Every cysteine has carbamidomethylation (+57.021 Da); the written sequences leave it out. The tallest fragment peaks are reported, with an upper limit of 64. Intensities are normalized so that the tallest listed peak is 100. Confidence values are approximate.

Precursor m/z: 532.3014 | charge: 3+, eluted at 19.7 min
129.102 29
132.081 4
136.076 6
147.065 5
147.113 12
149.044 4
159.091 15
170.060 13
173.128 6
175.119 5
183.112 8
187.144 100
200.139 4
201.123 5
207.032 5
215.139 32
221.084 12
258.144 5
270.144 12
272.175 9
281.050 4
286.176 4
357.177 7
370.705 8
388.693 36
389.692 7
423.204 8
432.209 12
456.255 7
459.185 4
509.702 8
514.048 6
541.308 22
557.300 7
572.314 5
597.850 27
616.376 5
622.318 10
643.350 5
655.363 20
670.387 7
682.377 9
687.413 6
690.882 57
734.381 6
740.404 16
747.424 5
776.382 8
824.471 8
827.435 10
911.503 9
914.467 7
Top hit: TLADLGLSHAGNVAKK
Confidence in the match: very high, 99%
Chemical formula: C69H119N21O22 | Calculated monoisotopic mass: 1593.8839 Da | Mass error: -0.9 ppm | Share of listed intensity explained: 59% | Bonds covered: 10 of 15 | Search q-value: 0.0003 | Order not shown by the fragments: G6-L7, G11-K15
Peaks accounted for:
129.102 29 y1-H2O
132.081 4 unassigned
136.076 6 unassigned
147.065 5 unassigned
147.113 12 y1
149.044 4 unassigned
159.091 15 unassigned
170.060 13 unassigned
173.128 6 int(LS-CO)
175.119 5 unassigned
183.112 8 int(LS-H2O)
187.144 100 a2
200.139 4 int(AK)
201.123 5 int(LS)
207.032 5 unassigned
215.139 32 b2
221.084 12 unassigned
258.144 5 int(GLS)
270.144 12 unassigned
272.175 9 unassigned
281.050 4 unassigned
286.176 4 b3
357.177 7 int(ADLG)
370.705 8 unassigned
388.693 36 unassigned
389.692 7 unassigned
423.204 8 unassigned
432.209 12 unassigned
456.255 7 y9^2
459.185 4 unassigned
509.702 8 unassigned
514.048 6 unassigned
541.308 22 y11^2
557.300 7 unassigned
572.314 5 unassigned
597.850 27 y12^2
616.376 5 y6
622.318 10 unassigned
643.350 5 unassigned
655.363 20 y13^2
670.387 7 y7-NH3
682.377 9 unassigned
687.413 6 y7
690.882 57 y14^2
734.381 6 unassigned
740.404 16 unassigned
747.424 5 y15^2
776.382 8 unassigned
824.471 8 y8
827.435 10 unassigned
911.503 9 y9
914.467 7 unassigned

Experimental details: Sample conditions: material: biological traces on historical clothing; extract: SDS-PAGE single band, trypsin digest. Proteolytic enzyme: trypsin. Mass spectrometer used: Orbitrap Astral.